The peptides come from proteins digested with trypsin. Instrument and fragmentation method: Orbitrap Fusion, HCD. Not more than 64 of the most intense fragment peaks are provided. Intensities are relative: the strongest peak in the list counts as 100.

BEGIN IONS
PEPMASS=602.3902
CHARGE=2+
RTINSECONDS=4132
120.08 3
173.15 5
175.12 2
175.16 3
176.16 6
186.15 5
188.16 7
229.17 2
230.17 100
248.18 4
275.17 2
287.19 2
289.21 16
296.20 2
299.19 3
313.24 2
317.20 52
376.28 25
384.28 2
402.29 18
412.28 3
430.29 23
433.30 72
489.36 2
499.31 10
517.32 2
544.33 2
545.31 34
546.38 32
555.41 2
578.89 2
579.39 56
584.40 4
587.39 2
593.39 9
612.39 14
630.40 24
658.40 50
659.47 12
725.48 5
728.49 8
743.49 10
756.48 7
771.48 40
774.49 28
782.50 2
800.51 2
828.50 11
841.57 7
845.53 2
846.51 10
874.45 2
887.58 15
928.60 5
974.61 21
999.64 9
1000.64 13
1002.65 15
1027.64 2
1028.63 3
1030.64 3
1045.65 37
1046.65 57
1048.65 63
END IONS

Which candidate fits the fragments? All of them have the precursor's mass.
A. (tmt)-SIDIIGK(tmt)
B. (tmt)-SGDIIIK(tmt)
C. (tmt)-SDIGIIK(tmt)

Candidate A, (tmt)-SIDIIGK(tmt).

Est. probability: 99%
Annotated peaks:
* 230.17 = whole tag
* 289.21 = a1
* 317.20 = b1
* 376.28 = y1
* 402.29 = a2
* 412.28 = b2-18
* 430.29 = b2
* 433.30 = y2
* 517.32 = a3
* 545.31 = b3
* 546.38 = y3
* 593.39 = precursor-18^2
* 630.40 = a4
* 658.40 = b4
* 659.47 = y4
* 743.49 = a5
* 756.48 = y5-18
* 771.48 = b5
* 774.49 = y5
* 800.51 = a6
* 828.50 = b6
* 887.58 = y6